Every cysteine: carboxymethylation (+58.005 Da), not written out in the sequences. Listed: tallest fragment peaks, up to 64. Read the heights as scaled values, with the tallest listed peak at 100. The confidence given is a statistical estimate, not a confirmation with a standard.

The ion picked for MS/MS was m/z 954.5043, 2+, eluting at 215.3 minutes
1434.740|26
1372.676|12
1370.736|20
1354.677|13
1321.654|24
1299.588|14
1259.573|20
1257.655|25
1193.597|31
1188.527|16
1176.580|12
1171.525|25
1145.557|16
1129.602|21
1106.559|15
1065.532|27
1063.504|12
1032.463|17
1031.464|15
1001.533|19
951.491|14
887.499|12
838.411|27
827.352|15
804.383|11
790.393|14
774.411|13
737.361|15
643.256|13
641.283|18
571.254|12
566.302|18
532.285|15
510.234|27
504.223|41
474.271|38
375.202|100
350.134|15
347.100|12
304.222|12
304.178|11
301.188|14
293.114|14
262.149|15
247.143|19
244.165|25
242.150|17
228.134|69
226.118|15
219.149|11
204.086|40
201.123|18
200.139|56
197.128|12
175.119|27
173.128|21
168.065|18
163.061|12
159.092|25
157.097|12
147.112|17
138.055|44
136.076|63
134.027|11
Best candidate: NIFVLQQNLTNITM[Oxidation]SR (confidence 99%)
Elemental formula: C82H138N24O26S | Theoretical neutral mass: 1906.9935 Da | Mass error: +0.3 ppm | Matched intensity: 44% | Backbone bonds with an ion: 12 of 15 | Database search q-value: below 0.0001 | Residues whose order the peaks leave open: N1-I2, N11-I12, T13-M14
Labelled peaks: y1 (175.119), a2 (200.139), b2 (228.134), y2 (262.149), b3 (375.202), b4 (474.271), y4 (510.234), y6 (737.361), y7-CH4SO (774.411), y7 (838.411), y8-CH4SO (887.499), y8 (951.491), y9-CH4SO (1001.533), y9 (1065.532), y10-CH4SO (1129.602), y10-NH3 (1176.580), y10 (1193.597), y11-CH4SO (1257.655), y11 (1321.654), y12-CH4SO (1370.736), y12 (1434.740)

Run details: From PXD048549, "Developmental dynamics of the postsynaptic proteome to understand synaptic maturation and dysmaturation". Species in the dataset: Callithrix jacchus and Mus musculus. Conditions of this sample: health: normal; time: adult; extract: postsynaptic density fraction. The sample was digested using trypsin. The mass spectrometer used was Q Exactive HF-X, with HCD as the fragmentation method.